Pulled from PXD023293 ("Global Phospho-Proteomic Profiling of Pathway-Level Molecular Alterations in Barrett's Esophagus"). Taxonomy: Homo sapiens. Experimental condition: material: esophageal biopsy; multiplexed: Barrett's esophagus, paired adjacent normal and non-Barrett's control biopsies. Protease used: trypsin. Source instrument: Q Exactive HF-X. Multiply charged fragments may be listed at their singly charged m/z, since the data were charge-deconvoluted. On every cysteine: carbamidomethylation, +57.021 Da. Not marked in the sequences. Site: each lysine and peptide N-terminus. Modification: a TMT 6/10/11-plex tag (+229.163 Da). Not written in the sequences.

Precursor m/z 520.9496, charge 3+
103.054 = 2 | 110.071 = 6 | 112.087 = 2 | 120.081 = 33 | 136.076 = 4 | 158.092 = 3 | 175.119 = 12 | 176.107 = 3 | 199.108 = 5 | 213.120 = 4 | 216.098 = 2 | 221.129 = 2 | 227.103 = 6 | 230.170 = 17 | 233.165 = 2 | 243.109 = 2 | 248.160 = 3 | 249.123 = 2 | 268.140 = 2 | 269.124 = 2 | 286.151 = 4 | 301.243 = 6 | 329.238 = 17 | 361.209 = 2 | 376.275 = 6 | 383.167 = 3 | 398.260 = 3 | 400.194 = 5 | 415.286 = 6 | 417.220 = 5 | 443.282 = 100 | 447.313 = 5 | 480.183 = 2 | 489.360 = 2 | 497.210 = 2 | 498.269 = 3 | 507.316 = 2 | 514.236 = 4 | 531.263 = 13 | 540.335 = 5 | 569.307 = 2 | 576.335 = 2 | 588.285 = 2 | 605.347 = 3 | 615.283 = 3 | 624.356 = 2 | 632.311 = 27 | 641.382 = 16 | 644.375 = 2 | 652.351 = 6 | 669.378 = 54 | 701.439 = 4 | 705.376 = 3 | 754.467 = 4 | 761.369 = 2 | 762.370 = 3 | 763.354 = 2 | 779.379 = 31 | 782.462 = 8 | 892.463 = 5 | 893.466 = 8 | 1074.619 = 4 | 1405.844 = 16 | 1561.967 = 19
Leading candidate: VNPEIFTNNQR
Conf.: high
Other contenders: none close
PTMs: only the fixed ones
Calculated monoisotopic mass: 1559.8259 Da
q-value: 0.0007
Protein match: Sciellin (SCEL, O95171)
Organism: Homo sapiens
Precursor neutral mass: 1559.827 Da
Identified fragments:
112.087 → R-17 immonium
120.081 → F immonium
158.092 → y1-17
175.119 → y1
199.108 → int. PE-28
216.098 → int. TN
221.129 → int. FT-28
227.103 → int. PE
230.170 → tag ion
243.109 → int. NQ
249.123 → int. FT
286.151 → y2-17
301.243 → a1
329.238 → b1
400.194 → y3-17
415.286 → a2
417.220 → y3
443.282 → b2
514.236 → y4-17
531.263 → y4
540.335 → b3
615.283 → y5-17
632.311 → y5
641.382 → a4
652.351 → b4-17
669.378 → b4
754.467 → a5
761.369 → y6-18
779.379 → y6
782.462 → b5
892.463 → y7